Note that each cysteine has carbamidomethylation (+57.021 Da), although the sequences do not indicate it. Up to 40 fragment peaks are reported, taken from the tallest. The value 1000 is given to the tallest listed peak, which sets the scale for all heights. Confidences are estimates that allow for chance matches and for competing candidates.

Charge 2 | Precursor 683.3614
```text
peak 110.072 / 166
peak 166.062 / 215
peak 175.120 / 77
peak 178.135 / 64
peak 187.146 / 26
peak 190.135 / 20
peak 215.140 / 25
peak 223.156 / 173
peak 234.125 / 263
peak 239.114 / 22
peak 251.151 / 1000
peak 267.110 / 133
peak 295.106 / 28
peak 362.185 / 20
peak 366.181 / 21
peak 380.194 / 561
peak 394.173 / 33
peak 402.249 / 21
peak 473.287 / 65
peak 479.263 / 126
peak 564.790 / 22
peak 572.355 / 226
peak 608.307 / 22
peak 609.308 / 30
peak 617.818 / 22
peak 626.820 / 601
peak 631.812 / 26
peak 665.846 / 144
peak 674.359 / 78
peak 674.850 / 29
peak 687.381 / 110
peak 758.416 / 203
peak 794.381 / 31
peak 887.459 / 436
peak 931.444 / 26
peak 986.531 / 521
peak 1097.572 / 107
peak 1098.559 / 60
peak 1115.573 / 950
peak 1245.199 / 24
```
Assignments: {"immonium H": 110.072, "y1": 175.120, "a2": 223.156, "internal-HE-28": 239.114, "b2": 251.151, "internal-HE": 267.110, "b3-18": 362.185, "internal-HEV": 366.181, "b3": 380.194, "y3": 402.249, "y4": 473.287, "b4": 479.263, "y5": 572.355, "b5": 608.307, "y11-18(2+)": 617.818, "y11(2+)": 626.820, "prec-18(2+)": 674.359, "prec-17(2+)": 674.850, "y6": 687.381, "y7": 758.416, "y8": 887.459, "y9": 986.531, "y10-18": 1097.572, "y10": 1115.573}
Shortlist: {"LHEVEADVAQVR": 0.99}
Error: +2.5 ppm | Matched intensity: 85% | Bond coverage: 10 of 11 | Order not fixed by the main ion series: Q10-V11

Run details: The sample derives from Homo sapiens. Tandem mass spectra were obtained by HCD.